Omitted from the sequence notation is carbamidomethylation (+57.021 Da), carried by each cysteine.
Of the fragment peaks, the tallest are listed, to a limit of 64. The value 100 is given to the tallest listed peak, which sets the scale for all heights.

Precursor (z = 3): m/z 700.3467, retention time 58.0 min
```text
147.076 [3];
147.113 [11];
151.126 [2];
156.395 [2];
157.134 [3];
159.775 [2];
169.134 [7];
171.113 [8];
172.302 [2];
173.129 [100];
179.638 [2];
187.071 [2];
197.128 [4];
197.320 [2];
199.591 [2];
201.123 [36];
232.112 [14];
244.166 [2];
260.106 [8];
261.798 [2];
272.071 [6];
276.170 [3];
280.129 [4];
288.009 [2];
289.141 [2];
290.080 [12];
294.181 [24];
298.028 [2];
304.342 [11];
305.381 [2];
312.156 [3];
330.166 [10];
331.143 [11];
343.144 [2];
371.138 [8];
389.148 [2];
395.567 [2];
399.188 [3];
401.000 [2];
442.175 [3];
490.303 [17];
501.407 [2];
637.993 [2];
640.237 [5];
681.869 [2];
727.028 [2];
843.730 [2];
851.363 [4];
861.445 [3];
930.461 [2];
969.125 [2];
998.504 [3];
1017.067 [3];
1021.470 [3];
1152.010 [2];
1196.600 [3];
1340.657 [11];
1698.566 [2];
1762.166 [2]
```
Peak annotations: 147.113: y1; 294.181: y2; 197.128: y3++; 490.303: y4; 861.445: y7; 998.504: y8; 1196.600: y10; 1340.657: y12; 201.123: b2; 330.166: b3; 276.170: y2-H2O; 312.156: b3-H2O; 173.129: a2; 171.113: internal VA; 232.112: internal CV-CO; 260.106: internal CV; 272.071: internal EC-H2O; 290.080: internal EC; 331.143: internal CVA; 371.138: internal ECV-H2O; 389.148: internal ECV
ID: SLECVAVSGPTHDQQPVFK (0.99)
Modified residues: only the fixed ones | Molecular formula: C91H143N25O30S | Precursor mass error: +1.4 ppm | Matched intensity: 74% | Cleavages seen: 10 of 18 | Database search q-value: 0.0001 | Measured neutral mass: 2098.018 Da | Stretches of unproven order: S1-L2, C4-V7, S8-G9, P10-T11, D13-Q15

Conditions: Digestion was done with trypsin. The experiment used Q Exactive as its mass spectrometer.